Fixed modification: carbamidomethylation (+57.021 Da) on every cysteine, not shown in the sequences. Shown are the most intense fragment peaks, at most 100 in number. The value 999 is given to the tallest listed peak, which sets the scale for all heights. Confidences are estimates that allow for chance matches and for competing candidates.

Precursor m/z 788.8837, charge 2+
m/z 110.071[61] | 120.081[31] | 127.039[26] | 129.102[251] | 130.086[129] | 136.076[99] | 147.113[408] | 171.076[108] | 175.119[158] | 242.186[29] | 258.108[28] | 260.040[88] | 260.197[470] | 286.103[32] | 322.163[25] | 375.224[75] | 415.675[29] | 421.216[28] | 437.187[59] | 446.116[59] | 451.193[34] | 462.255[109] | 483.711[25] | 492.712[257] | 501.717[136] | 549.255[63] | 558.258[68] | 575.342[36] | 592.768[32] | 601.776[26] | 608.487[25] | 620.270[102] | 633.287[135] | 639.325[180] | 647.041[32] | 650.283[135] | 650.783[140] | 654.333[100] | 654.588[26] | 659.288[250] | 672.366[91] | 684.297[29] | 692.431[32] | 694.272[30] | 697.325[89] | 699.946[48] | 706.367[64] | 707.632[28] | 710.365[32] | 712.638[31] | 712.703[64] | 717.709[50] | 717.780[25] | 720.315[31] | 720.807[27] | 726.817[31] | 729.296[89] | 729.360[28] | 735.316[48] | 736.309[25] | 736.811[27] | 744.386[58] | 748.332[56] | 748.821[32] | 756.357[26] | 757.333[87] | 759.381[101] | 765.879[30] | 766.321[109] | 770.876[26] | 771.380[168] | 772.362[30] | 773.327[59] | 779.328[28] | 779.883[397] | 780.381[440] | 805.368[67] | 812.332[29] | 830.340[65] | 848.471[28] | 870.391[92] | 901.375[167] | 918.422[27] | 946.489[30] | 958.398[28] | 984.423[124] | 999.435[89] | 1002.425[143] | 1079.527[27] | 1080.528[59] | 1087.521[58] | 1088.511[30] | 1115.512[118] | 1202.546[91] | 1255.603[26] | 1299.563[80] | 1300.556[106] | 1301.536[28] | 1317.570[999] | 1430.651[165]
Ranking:
- [+27.9949]-HRDYETATLSDIK 0.60
Precursor neutral mass: 1575.753 Da
Annotation: 110.071 = immonium H | 129.102 = y1-H2O | 130.086 = y1-NH3 | 136.076 = immonium Y | 147.113 = y1 | 242.186 = y2-H2O | 260.197 = y2 | 322.163 = b2 | 375.224 = y3 | 415.675 = b6 2+ | 437.187 = b3 | 451.193 = b7 2+ | 462.255 = y4 | 492.712 = b8-H2O 2+ | 501.717 = b8 2+ | 549.255 = b9-H2O 2+ | 558.258 = b9 2+ | 575.342 = y5 | 592.768 = b10-H2O 2+ | 601.776 = b10 2+ | 650.283 = b11-H2O 2+ | 650.783 = b11-H2O 2+ iso1 | 659.288 = b11 2+ | 729.296 = b5 | 779.883 = prec-H2O 2+ | 780.381 = prec-H2O 2+ iso1 | 812.332 = b6-H2O | 830.340 = b6 | 848.471 = y8 | 901.375 = b7 | 984.423 = b8-H2O | 1002.425 = b8 | 1087.521 = a9 | 1115.512 = b9 | 1202.546 = b10 | 1255.603 = y11 | 1299.563 = b11-H2O | 1300.556 = b11-H2O iso1 | 1317.570 = b11 | 1430.651 = b12

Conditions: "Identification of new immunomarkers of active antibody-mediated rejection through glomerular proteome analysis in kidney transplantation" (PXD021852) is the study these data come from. Source species: Homo sapiens. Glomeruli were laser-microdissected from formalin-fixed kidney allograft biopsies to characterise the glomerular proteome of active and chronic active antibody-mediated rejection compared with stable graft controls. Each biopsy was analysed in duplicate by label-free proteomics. Experimental condition: material: laser-microdissected glomeruli from FFPE kidney allograft biopsy. The digest was prepared with trypsin. Which instrument? Orbitrap Fusion Lumos.